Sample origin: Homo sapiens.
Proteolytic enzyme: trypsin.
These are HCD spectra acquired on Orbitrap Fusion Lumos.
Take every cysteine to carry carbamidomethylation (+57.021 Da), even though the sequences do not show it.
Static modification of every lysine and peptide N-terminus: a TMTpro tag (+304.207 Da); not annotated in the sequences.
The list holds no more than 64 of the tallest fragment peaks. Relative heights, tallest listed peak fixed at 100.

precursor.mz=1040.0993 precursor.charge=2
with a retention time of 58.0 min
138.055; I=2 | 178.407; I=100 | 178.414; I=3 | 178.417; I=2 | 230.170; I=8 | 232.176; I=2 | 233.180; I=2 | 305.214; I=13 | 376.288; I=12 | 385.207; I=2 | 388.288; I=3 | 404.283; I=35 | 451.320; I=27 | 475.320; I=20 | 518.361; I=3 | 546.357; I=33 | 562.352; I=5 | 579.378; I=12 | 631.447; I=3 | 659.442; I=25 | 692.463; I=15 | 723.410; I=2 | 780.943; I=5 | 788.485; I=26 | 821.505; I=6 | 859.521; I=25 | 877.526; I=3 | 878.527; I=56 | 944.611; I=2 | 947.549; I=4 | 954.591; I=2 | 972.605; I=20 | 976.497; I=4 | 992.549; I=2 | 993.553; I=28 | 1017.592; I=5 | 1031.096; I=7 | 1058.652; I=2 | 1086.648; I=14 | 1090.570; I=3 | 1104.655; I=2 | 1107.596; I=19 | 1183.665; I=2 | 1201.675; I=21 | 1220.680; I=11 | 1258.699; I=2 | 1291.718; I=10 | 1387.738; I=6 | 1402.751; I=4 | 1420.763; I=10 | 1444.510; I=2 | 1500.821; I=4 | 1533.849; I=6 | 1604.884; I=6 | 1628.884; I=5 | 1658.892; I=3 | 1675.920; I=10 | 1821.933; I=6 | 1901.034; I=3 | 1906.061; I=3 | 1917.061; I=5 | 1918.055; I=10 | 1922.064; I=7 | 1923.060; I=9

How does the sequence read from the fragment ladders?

The uncharged mass of the precursor at m/z 1040.0993 (2+) is 2078.184 Da.

y series, C-terminal end first, starting from the mass of water plus a proton (19.018):
y1 451.320: +432.302 = K(+304.21)
y2 579.378: +128.058 = Q
y3 692.463: +113.085 = L/I
y4 821.505: +129.042 = E
y5 878.527: +57.022 = G
y6 993.553: +115.026 = D
y7 1107.596: +114.043 = N
y8 1220.680: +113.084 = L/I
y9 1291.718: +71.038 = A
y10 1420.763: +129.045 = E
y11 1533.849: +113.086 = L/I
y12 1604.884: +71.035 = A
y13 1675.920: +71.036 = A
Gap between the last y ion and the whole peptide (MH+): 403.27 = V with the terminal +304.21

b series, reading in from the N-terminus, initial value a proton (1.007):
b1 404.283: +403.276 = V with the terminal +304.21
b2 475.320: +71.037 = A
b3 546.357: +71.037 = A
b4 659.442: +113.085 = L/I
b5 788.485: +129.043 = E
b6 859.521: +71.036 = A
b7 972.605: +113.084 = L/I
b8 1086.648: +114.043 = N
b9 1201.675: +115.027 = D
b10 1258.699: +57.024 = G
b11 1387.738: +129.039 = E
b12 1500.821: +113.083 = L/I
b13 1628.884: +128.063 = Q
Subtracting water and the last b ion from MH+: 432.30 = K(+304.21)

Matched to VAAIEALNDGELQK, 2078.187 Da calc. The mass differences alone cannot distinguish L from I.

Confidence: 99%
What each peak is: y5 = 878.527 | b1 = 404.283 | b3 = 546.357 | y6 = 993.553 | y1 = 451.320 | b5 = 788.485 | b4 = 659.442 | b6 = 859.521 | b9 = 1201.675 | b7 = 972.605 | b2 = 475.320 | y7 = 1107.596 | y3 = 692.463 | b8 = 1086.648 | intact tag = 305.214 | a1 = 376.288 | y2 = 579.378 | y8 = 1220.680 | y9 = 1291.718 | y10 = 1420.763 | y13 = 1675.920 | prec-H2O 2+ = 1031.096 | b11 = 1387.738 | y4 = 821.505 | y11 = 1533.849 | y12 = 1604.884 | b13 = 1628.884 | y2-NH3 = 562.352 | y10-H2O = 1402.751 | b12 = 1500.821 | a3 = 518.361 | y13-NH3 = 1658.892 | a4 = 631.447 | y7-NH3 = 1090.570 | b10 = 1258.699 | int. AAIE = 385.207 | a7 = 944.611 | a8 = 1058.652 | b9-H2O = 1183.665 | b7-H2O = 954.591